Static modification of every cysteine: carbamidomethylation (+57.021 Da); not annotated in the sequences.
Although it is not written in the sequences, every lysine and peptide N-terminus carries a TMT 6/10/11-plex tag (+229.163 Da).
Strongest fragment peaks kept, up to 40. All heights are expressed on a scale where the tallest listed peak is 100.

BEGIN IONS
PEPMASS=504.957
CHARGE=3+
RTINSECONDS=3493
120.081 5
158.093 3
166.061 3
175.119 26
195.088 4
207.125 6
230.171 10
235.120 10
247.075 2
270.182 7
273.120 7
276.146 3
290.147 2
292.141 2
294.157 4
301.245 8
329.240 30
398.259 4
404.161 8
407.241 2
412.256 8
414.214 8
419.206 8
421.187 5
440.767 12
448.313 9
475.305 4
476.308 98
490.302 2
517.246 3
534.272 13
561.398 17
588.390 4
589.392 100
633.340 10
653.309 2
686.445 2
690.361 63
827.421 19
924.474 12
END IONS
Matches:
1. VFIPHGVIMDR: 99%
Mods: only the fixed ones
Chemical formula: C67[13C]4H114N17[15N]O16S
Matched intensity: 95%
Species: Cricetulus griseus
Precursor neutral mass: 1511.849 Da
Order taken from the database: none
Annotated peaks:
ion	m/z
imm. F	120.081
y(1)-NH3	158.093
y(1)	175.119
internal HG	195.088
internal PH-CO	207.125
tag ion	230.171
internal PH	235.120
internal MD	247.075
internal GVI	270.182
y(2)-NH3	273.120
y(2)	290.147
internal PHG	292.141
internal HGV	294.157
a(1)	301.245
b(1)	329.240
y(3)-NH3	404.161
internal HGVI	407.241
b(5)^2	412.256
y(7)^2	414.214
y(3)	421.187
b(6)^2	440.767
a(2)	448.313
b(2)	476.308
b(7)^2	490.302
y(4)-NH3	517.246
y(4)	534.272
a(3)	561.398
b(3)	589.392
y(5)	633.340
b(4)	686.445
y(6)	690.361
y(7)	827.421
y(8)	924.474

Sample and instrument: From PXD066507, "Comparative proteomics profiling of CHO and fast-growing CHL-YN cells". The sample comes from Cricetulus griseus. Experimental condition: tmt channels: CHO-K1-IgG cells, CHL-YN-IgG cells, lung tissue (triplicates); fraction: 24. Digestion of the proteins employed trypsin. Instrument: Orbitrap Fusion Lumos (fragmentation by HCD).